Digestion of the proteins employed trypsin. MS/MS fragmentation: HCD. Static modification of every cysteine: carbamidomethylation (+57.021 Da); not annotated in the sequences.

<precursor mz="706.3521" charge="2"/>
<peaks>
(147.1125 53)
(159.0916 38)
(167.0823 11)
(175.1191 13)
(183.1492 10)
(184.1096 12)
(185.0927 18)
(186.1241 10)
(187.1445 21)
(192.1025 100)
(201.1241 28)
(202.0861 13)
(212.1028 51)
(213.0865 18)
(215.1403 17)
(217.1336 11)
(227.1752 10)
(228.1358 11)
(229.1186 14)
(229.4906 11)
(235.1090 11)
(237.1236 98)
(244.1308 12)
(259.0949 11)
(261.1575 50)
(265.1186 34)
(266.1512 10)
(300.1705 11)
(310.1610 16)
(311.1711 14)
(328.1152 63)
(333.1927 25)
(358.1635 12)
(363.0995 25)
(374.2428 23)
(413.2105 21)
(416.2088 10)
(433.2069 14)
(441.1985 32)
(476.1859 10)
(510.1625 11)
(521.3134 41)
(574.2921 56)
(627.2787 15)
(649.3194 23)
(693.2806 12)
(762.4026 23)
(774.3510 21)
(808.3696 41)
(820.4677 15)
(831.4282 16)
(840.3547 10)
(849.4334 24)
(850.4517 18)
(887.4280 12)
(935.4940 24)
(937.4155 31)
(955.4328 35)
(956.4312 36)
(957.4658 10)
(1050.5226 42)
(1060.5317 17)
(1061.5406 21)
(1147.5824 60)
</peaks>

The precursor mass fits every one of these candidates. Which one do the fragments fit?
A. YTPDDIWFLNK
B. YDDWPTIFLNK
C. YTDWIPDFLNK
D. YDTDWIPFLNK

Candidate A.

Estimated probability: 99%
Interpreted peaks: y1 (147.1125), y2 (261.1575), y3 (374.2428), y4 (521.3134), y6 (820.4677), y7 (935.4940), y8 (1050.5226), y9 (1147.5824), y9^2+ (574.2921), b2 (265.1186), y2-17 (244.1308), a2 (237.1236), internal PDD (328.1152), internal PDDI (441.1985), internal PDDIW (627.2787), internal PDDIWF (774.3510), imm W (159.0916)
Looks chimeric with: KYEEVISPNVFSCDLWK [z=3] - y2 (333.1927), b5 (649.3194), b6 (762.4026), y6 (808.3696), b7 (849.4334), y7 (955.4328), b9 (1060.5317)